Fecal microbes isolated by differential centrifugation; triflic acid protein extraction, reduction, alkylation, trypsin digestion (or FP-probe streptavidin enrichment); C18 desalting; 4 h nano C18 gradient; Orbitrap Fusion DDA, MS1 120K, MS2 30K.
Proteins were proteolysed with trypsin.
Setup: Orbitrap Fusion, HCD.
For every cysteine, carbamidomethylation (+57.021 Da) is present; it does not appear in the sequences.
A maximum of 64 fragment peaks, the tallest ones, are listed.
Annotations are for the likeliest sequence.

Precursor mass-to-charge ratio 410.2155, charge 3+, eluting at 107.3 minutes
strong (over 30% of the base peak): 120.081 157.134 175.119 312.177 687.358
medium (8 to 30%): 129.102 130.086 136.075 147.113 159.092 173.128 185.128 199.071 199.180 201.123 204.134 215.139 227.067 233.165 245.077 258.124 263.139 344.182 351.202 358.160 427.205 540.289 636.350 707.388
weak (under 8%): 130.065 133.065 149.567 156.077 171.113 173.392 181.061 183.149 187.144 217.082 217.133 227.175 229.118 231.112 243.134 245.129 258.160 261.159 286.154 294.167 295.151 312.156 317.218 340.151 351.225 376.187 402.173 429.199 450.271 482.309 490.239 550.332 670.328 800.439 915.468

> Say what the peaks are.
175.119 (y1), 312.177 (y2), 427.205 (y3), 540.289 (y4), 687.358 (y5), 344.182 (y5(2+)), 800.439 (y6), 915.468 (y7), 185.128 (b2), 429.199 (b4), 294.167 (y2-18), 295.151 (y2-17), 670.328 (y5-17), 157.134 (a2), 201.123 (internal-DI-28), 215.139 (internal-LE-28), 217.082 (internal-ED-28), 227.067 (internal-ED-18), 229.118 (internal-DI), 233.165 (internal-IF-28), 243.134 (internal-LE), 245.077 (internal-ED), 261.159 (internal-IF), 340.151 (internal-LED-18), 358.160 (internal-LED), 376.187 (internal-DIF), 120.081 (imm(F))

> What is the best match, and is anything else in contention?
ALEDIFIDHR 99%

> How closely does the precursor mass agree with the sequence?
Since the calculated m/z is 410.2155, the error works out to -0.1 ppm.

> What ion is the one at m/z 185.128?
For m/z 185.128, the assignment is b2: the first 2 residues (AL), charge 1+.